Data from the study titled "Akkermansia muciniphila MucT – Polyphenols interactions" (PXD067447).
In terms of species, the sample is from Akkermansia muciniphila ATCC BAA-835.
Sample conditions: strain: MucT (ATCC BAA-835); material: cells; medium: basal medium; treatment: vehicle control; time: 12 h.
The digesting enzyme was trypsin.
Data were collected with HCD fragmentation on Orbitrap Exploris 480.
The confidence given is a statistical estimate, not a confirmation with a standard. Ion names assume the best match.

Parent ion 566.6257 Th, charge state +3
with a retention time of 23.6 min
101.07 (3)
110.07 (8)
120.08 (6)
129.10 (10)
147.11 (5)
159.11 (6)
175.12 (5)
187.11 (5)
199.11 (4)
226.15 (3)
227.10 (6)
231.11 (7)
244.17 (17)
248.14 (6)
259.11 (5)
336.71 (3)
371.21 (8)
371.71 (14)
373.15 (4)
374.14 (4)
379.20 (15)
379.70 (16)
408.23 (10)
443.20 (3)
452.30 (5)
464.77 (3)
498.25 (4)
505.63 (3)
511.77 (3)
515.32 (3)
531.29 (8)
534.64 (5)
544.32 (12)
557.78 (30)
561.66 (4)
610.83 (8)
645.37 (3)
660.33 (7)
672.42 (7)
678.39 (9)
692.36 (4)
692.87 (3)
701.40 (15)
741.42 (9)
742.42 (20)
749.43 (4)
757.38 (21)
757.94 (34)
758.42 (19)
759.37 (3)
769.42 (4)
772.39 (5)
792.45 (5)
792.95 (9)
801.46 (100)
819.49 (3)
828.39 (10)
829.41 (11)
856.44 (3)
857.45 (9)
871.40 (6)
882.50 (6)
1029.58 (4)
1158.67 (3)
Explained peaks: 175.12 y1+ +R; 531.29 y4+ +NLE; 660.33 y5+ +E; 757.38 y6+ +P; 379.20 y6++; 443.20 b4+; 828.39 b9+; 110.07 imm(H)
Potential peptides:
* AYAHITGGGLPENLER | 90%
Monoisotopic mass: 1696.8533 Da | Backbone bonds with an ion: 6 of 15 | Taxon: Akkermansia muciniphila | Residues the ladder does not order: A1-H4, I5-G9, N13-E15